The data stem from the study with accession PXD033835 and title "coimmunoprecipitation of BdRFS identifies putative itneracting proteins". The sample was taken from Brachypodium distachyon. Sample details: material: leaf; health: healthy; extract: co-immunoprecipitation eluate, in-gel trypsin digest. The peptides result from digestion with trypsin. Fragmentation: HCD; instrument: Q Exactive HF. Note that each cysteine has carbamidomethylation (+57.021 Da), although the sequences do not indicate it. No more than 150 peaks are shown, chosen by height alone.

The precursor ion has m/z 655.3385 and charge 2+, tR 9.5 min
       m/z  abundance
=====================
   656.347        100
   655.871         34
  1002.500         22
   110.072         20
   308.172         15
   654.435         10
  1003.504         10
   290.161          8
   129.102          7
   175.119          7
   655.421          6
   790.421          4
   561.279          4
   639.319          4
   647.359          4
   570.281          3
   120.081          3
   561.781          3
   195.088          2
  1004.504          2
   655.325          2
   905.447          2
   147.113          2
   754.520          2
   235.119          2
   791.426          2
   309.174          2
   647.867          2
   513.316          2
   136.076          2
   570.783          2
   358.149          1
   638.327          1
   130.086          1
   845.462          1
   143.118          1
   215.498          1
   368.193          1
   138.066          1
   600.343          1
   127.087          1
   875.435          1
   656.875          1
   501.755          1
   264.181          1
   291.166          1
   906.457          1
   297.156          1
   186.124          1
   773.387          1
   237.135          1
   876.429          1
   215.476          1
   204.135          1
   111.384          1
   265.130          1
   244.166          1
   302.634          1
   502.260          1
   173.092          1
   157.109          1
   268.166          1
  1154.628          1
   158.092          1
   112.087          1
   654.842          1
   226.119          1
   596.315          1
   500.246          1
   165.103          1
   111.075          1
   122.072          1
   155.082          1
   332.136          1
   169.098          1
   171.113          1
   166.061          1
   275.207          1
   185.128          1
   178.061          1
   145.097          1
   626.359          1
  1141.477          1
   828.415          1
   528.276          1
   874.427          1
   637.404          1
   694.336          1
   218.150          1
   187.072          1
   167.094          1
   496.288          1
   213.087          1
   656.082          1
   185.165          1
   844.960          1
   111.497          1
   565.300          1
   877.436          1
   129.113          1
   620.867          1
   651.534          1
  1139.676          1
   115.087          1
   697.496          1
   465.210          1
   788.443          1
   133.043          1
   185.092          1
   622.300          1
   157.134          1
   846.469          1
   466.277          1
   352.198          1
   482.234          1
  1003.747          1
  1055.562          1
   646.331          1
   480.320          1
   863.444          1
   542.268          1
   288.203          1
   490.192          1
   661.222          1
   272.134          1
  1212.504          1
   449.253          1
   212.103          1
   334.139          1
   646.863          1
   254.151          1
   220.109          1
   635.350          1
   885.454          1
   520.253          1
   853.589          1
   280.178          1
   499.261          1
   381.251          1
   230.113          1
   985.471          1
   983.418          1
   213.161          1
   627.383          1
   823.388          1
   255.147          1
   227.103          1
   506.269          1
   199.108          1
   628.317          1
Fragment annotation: y1 +R at 175.119, y5 at 513.316, y6 +S at 600.343, y7 +W(+3.99) at 790.421, y8 +D at 905.447, y9 +P at 1002.500, y9++ at 501.755, y10++ +H at 570.281, b2 +AV at 171.113, b3 +H at 308.172, b5 +PD at 520.253, y1-H2O at 157.109, y1-NH3 at 158.092, y5-NH3 at 496.288, y7-NH3 at 773.387, y9-NH3 at 985.471, y10-H2O++ at 561.279, b3-H2O at 290.161, a2 at 143.118, a3 at 280.178, p-H2O++ at 646.331, internal-PA at 169.098, internal-SP at 185.092, internal-PD at 213.087, internal-HP at 235.119, internal-VH at 237.135, internal-PDW(+3.99)S at 490.192, immonium H at 110.072, immonium R-NH3 at 112.087, immonium R at 129.113, immonium H M+1 at 111.075, b3-H2O M+1 at 291.166, b3 M+1 at 309.174, y9++ M+1 at 502.260, y10-H2O++ M+1 at 561.781, y10++ M+1 at 570.783, y7 M+1 at 791.426, y8 M+1 at 906.457, y9 M+1 at 1003.504, y9 M+2 at 1004.504
Call: AVHPDW(+3.99)SPAAVR
Estimated confidence: 90%
PTMs: oxidation to kynurenine on W6; Monoisotopic mass: 1308.6575 Da; Error: +3.8 ppm; Explained intensity: 34%; Bonds covered: 7 of 11; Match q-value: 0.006; Neutral mass: 1308.662 Da; Residues whose order the peaks leave open: A1-V2, P8-V11